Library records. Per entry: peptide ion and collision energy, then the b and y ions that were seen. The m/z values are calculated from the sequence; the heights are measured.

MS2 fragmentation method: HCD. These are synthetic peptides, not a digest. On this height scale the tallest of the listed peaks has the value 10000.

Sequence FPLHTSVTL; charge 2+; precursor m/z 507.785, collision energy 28
132.102 → 5747 "y_1"
233.150 → 10000 "y_2"
245.128 → 580 "b_2"
332.218 → 163 "y_3"
342.179 → 647 "b_6++"
358.213 → 112 "b_3"
391.713 → 661 "b_7++"
434.250 → 606 "y_8++"
442.237 → 2186 "b_8++"
495.271 → 998 "b_4"
520.298 → 345 "y_5"
596.319 → 1013 "b_5"
657.357 → 221 "y_6"
683.351 → 1863 "b_6"
770.441 → 459 "y_7"
782.420 → 6528 "b_7"
867.493 → 1120 "y_8"
883.467 → 3743 "b_8"

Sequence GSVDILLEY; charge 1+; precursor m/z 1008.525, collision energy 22
311.124 → 745 "y_2"
359.156 → 568 "b_4"
472.240 → 2996 "b_5"
537.292 → 1926 "y_4"
585.324 → 7510 "b_6"
650.376 → 582 "y_5"
698.408 → 8521 "b_7"
827.451 → 10000 "b_8"

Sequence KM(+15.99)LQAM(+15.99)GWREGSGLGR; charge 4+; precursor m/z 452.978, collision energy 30
173.116 → 83 "y_3++"
175.119 → 638 "y_1"
195.114 → 108 "b_3++"
232.140 → 956 "y_2"
245.143 → 362 "y_5++"
259.144 → 559 "b_4++"
276.138 → 180 "b_2"
294.662 → 306 "b_5++"
338.175 → 69 "y_7++"
345.224 → 781 "y_3"
368.180 → 127 "b_6++"
389.222 → 468 "b_3"
402.246 → 629 "y_4"
407.865 → 189 "y_11+++"
416.225 → 303 "y_8++"
431.544 → 114 "y_12+++"
489.278 → 209 "y_5"
509.265 → 1174 "y_9++"
517.280 → 959 "b_4"
537.776 → 10000 "y_10++"
546.299 → 307 "y_6"
588.317 → 1677 "b_5"
611.293 → 2075 "y_11++"
632.302 → 625 "b_10++"
646.812 → 1031 "y_12++"
660.813 → 93 "b_11++"
675.342 → 225 "y_7"
710.841 → 78 "y_13++"
732.840 → 118 "b_13++"

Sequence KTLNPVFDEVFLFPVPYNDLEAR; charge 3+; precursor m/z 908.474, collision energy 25
457.277 → 413 "b_4"
489.238 → 2795 "y_8++"
522.772 → 334 "b_9++"
572.306 → 1135 "b_10++"
587.299 → 2456 "y_10++"
645.840 → 2180 "b_11++"
660.833 → 1721 "y_11++"
702.382 → 2295 "b_12++"
717.353 → 302 "y_6"
775.916 → 2107 "b_13++"
824.443 → 291 "b_14++"
880.416 → 724 "y_7"
977.469 → 5195 "y_8"
1044.536 → 704 "b_9"
1076.537 → 800 "y_9"
1143.604 → 1279 "b_10"
1173.590 → 10000 "y_10"
1239.633 → 248 "b_21++"
1290.673 → 1902 "b_11"
1320.658 → 1602 "y_11"
1403.757 → 1956 "b_12"
1550.825 → 2277 "b_13"
1746.947 → 241 "b_15"

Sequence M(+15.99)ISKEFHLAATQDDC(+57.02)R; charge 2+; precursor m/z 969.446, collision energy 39
175.119 → 2544 "y_1"
261.127 → 1152 "b_2"
335.150 → 10000 "y_2"
450.177 → 2466 "y_3"
794.310 → 1008 "y_6"
865.347 → 1577 "y_7"
936.384 → 4421 "y_8"
1049.468 → 2751 "y_9"
1186.527 → 1957 "y_10"
1333.595 → 2151 "y_11"

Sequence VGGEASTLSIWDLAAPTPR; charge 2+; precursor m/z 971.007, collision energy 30
175.119 → 1449 "y_1"
272.172 → 1520 "y_2"
470.272 → 5034 "y_4"
541.309 → 4719 "y_5"
612.346 → 3557 "y_6"
725.430 → 2673 "y_7"
840.457 → 3000 "y_8"
1026.537 → 9531 "y_9"
1139.621 → 2678 "y_10"
1226.653 → 10000 "y_11"
1339.737 → 4531 "y_12"
1440.785 → 2744 "y_13"
1527.817 → 2722 "y_14"
1598.854 → 2532 "y_15"

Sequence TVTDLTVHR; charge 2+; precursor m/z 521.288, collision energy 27
175.119 → 672 "y_1"
201.123 → 3162 "b_2"
302.171 → 453 "b_3"
312.178 → 615 "y_2"
313.193 → 291 "y_5++"
370.706 → 146 "y_6++"
411.246 → 677 "y_3"
417.198 → 441 "b_4"
421.230 → 3022 "y_7++"
470.764 → 554 "y_8++"
512.294 → 3657 "y_4"
530.282 → 136 "b_5"
625.378 → 1803 "y_5"
631.330 → 64 "b_6"
730.398 → 16 "b_7"
740.405 → 1885 "y_6"
841.453 → 10000 "y_7"
867.457 → 84 "b_8"
940.521 → 93 "y_8"

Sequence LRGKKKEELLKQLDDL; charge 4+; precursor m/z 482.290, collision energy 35
132.102 → 10000 "y_1"
247.129 → 2878 "y_2"
270.192 → 745 "b_2"
292.206 → 753 "b_5++"
356.253 → 2341 "b_6++"
361.561 → 792 "b_9+++"
420.774 → 2015 "b_7++"
455.309 → 1089 "b_4"
484.640 → 3044 "b_12+++"
485.296 → 4250 "b_8++"
522.335 → 1985 "b_13+++"
541.838 → 8037 "b_9++"
560.677 → 3076 "b_14+++"
583.404 → 2184 "b_5"
598.380 → 9121 "b_10++"
599.019 → 3499 "b_15+++"
662.427 → 4028 "b_11++"
726.456 → 2534 "b_12++"
782.998 → 883 "b_13++"
1195.752 → 457 "b_10"

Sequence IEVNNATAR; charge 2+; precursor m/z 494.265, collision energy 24
175.119 → 212 "y_1"
243.134 → 7578 "b_2"
246.156 → 321 "y_2"
323.667 → 106 "y_6++"
342.202 → 776 "b_3"
347.204 → 881 "y_3"
373.201 → 1091 "y_7++"
418.241 → 889 "y_4"
437.723 → 346 "y_8++"
456.245 → 148 "b_4"
532.284 → 1281 "y_5"
570.288 → 125 "b_5"
641.325 → 91 "b_6"
646.327 → 4358 "y_6"
742.373 → 39 "b_7"
745.395 → 10000 "y_7"
874.438 → 2417 "y_8"